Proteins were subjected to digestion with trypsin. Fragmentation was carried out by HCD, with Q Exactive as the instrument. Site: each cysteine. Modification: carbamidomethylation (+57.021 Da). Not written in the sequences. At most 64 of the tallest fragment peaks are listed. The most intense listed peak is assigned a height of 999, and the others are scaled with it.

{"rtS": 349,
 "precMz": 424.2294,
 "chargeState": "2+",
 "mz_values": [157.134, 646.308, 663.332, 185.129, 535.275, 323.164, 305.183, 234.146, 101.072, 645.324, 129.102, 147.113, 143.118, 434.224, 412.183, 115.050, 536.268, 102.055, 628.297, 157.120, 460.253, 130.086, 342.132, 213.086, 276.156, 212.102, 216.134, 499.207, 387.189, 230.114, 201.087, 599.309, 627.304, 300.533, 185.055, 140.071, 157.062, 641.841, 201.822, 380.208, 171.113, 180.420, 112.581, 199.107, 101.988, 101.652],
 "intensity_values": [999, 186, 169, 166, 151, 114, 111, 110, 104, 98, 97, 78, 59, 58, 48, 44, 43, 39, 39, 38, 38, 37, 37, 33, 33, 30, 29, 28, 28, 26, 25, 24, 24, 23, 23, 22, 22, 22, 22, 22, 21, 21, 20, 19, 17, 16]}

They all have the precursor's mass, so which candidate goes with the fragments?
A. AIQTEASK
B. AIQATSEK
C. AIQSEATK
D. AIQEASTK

The answer is A, AIQTEASK. b and y ions matched in the spectrum: 7 for A, 5 for B, 4 for C and 4 for D.

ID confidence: very strong, 99%
Labelled peaks:
m/z 147.113: y1
m/z 234.146: y2
m/z 305.183: y3
m/z 434.224: y4
m/z 535.275: y5
m/z 663.332: y6
m/z 185.129: b2
m/z 129.102: y1-18
m/z 130.086: y1-17
m/z 216.134: y2-18
m/z 645.324: y6-18
m/z 646.308: y6-17
m/z 323.164: y6-18^2
m/z 157.134: a2
m/z 201.087: internal EA
m/z 212.102: internal QT-18
m/z 230.114: internal QT
m/z 101.072: immonium Q
m/z 102.055: immonium E